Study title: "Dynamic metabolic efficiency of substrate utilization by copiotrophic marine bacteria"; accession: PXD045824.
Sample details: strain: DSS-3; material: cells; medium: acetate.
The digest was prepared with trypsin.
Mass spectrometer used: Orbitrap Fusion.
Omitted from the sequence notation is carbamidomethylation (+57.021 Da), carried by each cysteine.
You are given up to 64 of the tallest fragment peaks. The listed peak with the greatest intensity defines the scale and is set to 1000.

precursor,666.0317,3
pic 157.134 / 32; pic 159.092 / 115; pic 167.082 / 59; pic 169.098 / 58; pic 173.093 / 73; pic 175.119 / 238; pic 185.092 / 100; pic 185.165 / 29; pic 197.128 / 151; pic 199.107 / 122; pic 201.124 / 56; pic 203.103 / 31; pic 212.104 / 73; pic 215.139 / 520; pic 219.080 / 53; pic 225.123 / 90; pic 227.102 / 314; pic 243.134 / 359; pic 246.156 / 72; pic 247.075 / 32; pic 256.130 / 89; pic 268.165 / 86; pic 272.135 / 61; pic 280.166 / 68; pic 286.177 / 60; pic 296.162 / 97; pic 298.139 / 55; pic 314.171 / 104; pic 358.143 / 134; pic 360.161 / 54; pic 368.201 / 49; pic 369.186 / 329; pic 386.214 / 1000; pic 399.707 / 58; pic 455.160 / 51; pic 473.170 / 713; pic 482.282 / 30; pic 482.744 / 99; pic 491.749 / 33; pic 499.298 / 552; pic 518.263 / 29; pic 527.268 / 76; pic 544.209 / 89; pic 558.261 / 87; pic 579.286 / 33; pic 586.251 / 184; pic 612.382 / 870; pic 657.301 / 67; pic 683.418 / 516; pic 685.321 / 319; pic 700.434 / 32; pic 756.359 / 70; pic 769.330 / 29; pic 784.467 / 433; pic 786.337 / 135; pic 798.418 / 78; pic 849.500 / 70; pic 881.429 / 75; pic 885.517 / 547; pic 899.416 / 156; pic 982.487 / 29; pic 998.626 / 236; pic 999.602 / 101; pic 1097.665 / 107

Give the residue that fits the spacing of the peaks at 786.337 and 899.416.
The peaks are 113.079 apart, matching leucine or isoleucine (L/I) with residue mass 113.084.

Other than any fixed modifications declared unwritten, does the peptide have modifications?
Negative.

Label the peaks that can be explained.
  169.098 internal-AP
  173.093 internal-TA
  175.119 y1+
  185.092 internal-TT-H2O
  199.107 internal-PE-CO
  203.103 internal-TT
  212.104 internal-PN
  215.139 a2+
  219.080 internal-MD-CO
  225.123 b2-H2O+
  227.102 internal-PE
  243.134 b2+
  247.075 internal-MD
  272.135 y2-NH3+
  286.177 a3+
  296.162 b3-H2O+
  298.139 internal-APE
  314.171 b3+
  358.143 internal-PEM
  360.161 internal-MDI
  368.201 y3-H2O+
  369.186 y3-NH3+
  386.214 y3+
  473.170 internal-PEMD
  499.298 y4+
  586.251 internal-PEMDI
  612.382 y5+
  683.418 y6+
  685.321 internal-PEMDIV
  784.467 y7+
  786.337 b7+
  885.517 y8+
  899.416 b8+
  1097.665 y10+

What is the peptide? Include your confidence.
ELAPEMDIVITTALIPNR, very strong, 99%

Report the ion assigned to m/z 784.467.
m/z 784.467: y7+, the last 7 residues (TALIPNR), charge 1+.

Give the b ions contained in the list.
b2, b3, b7 and b8.

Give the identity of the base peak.
The ion y3+ accounts for m/z 386.214: the last 3 residues (PNR), charge 1+.

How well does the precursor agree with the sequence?
theoretical_mz=666.0310; error=+1.1 ppm.